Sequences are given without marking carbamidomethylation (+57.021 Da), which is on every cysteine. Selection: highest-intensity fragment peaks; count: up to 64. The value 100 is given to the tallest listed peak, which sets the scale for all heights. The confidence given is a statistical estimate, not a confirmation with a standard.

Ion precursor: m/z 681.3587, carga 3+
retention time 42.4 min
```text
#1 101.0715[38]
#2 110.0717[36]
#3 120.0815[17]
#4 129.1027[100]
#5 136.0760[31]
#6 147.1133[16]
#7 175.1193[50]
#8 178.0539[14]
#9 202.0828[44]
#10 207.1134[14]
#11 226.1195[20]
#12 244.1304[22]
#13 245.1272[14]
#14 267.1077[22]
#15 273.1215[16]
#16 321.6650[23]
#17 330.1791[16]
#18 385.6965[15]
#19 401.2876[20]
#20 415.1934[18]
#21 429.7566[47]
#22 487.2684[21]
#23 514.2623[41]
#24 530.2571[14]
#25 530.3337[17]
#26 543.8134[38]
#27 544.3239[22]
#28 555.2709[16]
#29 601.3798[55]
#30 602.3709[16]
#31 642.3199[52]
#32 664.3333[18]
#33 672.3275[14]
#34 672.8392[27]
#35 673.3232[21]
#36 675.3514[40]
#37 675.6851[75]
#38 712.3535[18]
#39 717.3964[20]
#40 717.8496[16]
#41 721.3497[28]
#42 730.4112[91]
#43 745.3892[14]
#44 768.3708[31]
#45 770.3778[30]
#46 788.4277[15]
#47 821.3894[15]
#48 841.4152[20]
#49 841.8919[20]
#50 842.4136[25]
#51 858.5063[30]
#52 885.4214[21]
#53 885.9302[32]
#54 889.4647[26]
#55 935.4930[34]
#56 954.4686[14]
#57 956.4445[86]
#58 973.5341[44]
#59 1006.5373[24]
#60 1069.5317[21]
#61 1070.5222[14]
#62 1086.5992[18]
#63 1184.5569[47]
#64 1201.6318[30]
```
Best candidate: REEVQQADLDKEAEILR [firm, 99%]
Modifications: none; Elemental formula: C85H144N26O32; Calculated mass: 2041.0440 Da; Error: +5.0 ppm; Matched intensity: 52%; Bond coverage: 13 of 16; From protein: Elongation factor Ts (tsf, A0ABT6TH80); Order not shown by the fragments: R1-E3
Fragment annotation: 101.0715 immonium Q, 175.1193 y1, 244.1304 DK internal, 321.6650 b5^2+, 385.6965 b6^2+, 401.2876 y3, 415.1934 b3, 429.7566 y7^2+, 487.2684 y8^2+, 514.2623 b4, 530.3337 y4, 543.8134 y9^2+, 642.3199 b5, 675.3514 precursor-18^3+, 675.6851 precursor-17^3+, 712.3535 b12-18^2+, 721.3497 b12^2+, 730.4112 y6, 770.3778 b6, 821.3894 b14^2+, 841.4152 b7, 858.5063 y7, 956.4445 b8, 973.5341 y8, 1069.5317 b9, 1184.5569 b10, 1201.6318 y10

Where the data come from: Sample species: Cohnella sp. A xanthan-degrading Cohnella sp. isolate from spoiled food thickener was grown on LB, glucose mineral medium or xanthan mineral medium. Culture supernatant secretomes (three biological replicates per medium) were compared by label-free proteomics to find xanthan-induced enzymes, leading to the xanthanase CspXan9 and its novel CBM66 xanthan-binding module. Sample conditions: strain: 56 VKM B-36720; genome: JAZDQE000000000; material: culture supernatant (secretome); extract: in-gel tryptic digest. Cleaved with trypsin. The peptide ions were fragmented by HCD; the mass spectrometer was Q Exactive HF.